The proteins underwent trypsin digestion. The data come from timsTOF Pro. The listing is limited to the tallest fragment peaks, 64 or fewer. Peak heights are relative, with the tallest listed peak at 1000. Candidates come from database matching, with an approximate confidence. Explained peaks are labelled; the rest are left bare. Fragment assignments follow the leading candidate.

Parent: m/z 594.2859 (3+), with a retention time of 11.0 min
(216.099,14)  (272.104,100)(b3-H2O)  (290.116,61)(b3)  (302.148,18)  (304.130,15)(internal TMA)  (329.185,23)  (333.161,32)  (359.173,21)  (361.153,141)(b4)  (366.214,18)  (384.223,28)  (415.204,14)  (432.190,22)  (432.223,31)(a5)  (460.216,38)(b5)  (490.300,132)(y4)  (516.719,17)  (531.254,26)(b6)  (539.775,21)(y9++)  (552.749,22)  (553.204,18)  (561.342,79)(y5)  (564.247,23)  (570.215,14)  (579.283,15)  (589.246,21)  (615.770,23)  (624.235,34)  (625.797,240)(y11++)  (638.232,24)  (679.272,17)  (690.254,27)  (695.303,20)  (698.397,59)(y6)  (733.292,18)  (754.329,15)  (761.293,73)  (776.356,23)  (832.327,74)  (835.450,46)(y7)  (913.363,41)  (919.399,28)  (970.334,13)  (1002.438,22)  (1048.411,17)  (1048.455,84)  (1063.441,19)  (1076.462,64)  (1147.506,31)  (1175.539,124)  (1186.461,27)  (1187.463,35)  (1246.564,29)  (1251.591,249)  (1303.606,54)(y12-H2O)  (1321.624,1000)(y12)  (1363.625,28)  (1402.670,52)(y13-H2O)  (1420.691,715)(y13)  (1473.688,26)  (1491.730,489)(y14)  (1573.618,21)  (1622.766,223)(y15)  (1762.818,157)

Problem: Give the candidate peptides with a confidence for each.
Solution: GTMAVAGDNEHHAPFVK
Est. probability: 0.99